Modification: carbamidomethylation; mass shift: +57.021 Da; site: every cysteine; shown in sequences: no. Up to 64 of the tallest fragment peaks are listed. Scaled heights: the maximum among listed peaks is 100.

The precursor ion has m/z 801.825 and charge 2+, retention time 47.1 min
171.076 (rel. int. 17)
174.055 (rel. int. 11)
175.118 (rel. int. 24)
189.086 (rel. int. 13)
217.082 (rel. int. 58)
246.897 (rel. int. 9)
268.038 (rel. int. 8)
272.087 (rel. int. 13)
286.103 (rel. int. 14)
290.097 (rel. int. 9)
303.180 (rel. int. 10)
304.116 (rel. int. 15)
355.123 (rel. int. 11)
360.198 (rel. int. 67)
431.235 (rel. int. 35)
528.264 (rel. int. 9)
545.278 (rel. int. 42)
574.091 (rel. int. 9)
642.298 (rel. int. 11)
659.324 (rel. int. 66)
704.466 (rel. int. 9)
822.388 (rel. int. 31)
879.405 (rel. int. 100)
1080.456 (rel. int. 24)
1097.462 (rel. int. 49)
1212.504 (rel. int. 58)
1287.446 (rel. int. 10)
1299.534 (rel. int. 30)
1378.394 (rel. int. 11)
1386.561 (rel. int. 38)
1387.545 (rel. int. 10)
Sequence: TDSSDW(diox)GYNNAGQR
Confidence: 90%
Other possibilities: none found
Modifications: dioxidation on W6 | Formula: C64H91N21O28 | Matched intensity: 86% | Cleavages seen: 12 of 13 | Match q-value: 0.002 | Protein: Tardigrade-unique protein with predicted mitochondria targeting peptide 3 (ATPM3, A0A0E3VIU6) | Protein positions: 785-798 | Protein's organism: Ramazzottius varieornatus | Neutral mass: 1601.635 Da | Order not fixed by the main ion series: T1-D2
Peak annotations: 175.118 y1+ | 303.180 y2+ | 360.198 y3+ | 431.235 y4+ | 545.278 y5+ | 659.324 y6+ | 822.388 y7+ | 879.405 y8+ | 1097.462 y9+ | 1212.504 y10+ | 1299.534 y11+ | 1386.561 y12+ | 217.082 b2+ | 304.116 b3+ | 642.298 y6-NH3+ | 1080.456 y9-NH3+ | 286.103 b3-H2O+ | 189.086 a2+ | 272.087 internal DSS-H2O | 290.097 internal DSS

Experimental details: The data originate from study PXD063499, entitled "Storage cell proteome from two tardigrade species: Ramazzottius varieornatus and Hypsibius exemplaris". The study covers Ramazzottius varieornatus and Hypsibius exemplaris. Sample details: material: storage cells; treatment: starved 48 h. enzyme=trypsin. Fragmentation: HCD; instrument: Orbitrap Exploris 480.